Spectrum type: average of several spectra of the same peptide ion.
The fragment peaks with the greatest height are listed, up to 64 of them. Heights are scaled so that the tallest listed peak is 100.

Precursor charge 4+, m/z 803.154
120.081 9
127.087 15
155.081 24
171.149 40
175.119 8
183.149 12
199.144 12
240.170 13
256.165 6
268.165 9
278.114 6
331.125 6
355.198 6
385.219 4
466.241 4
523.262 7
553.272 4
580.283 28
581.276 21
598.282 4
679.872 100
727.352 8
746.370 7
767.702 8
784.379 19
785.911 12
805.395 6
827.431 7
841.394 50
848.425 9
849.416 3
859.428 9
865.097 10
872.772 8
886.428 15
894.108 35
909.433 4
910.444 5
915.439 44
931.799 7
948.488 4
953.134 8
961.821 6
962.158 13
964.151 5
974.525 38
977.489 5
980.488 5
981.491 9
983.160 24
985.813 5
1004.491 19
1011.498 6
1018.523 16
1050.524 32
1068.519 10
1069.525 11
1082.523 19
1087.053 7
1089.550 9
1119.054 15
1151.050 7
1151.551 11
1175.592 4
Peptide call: VVGPISGADLHGM(+15.99)LEM(+15.99)PDLRDGSNVIVTER
Conf.: almost certain, 99%
Share of listed intensity explained: 56%
Bonds covered: 15 of 29
Residues the ladder does not order: G7-D9, G12-M13, L14-E15, P17-D18, L19-R20, G22-E29
Fragment annotation: 127.087: internal-GP-28, 155.081: internal-GP, 171.149: a2, 175.119: y1, 199.144: b2, 256.165: b3, 268.165: internal-GPI, 331.125: internal-SGAD, 355.198: internal-GPIS, 385.219: internal-DLR, 679.872: y12(2+), 767.702: y20(3+), 785.911: y14(2+), 805.395: y21(3+), 827.431: y15-64(2+), 859.428: y15(2+), 886.428: y24(3+), 915.439: y25(3+), 948.488: y17-64(2+), 953.134: y26(3+), 974.525: y9, 980.488: y17(2+), 1004.491: y28(3+), 1050.524: y19-64(2+), 1082.523: y19(2+), 1089.550: y10, 1119.054: y20-64(2+), 1151.050: y20(2+), 1151.551: y20(2+) isotope

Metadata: This one is from Homo sapiens. Fragmentation mode: HCD.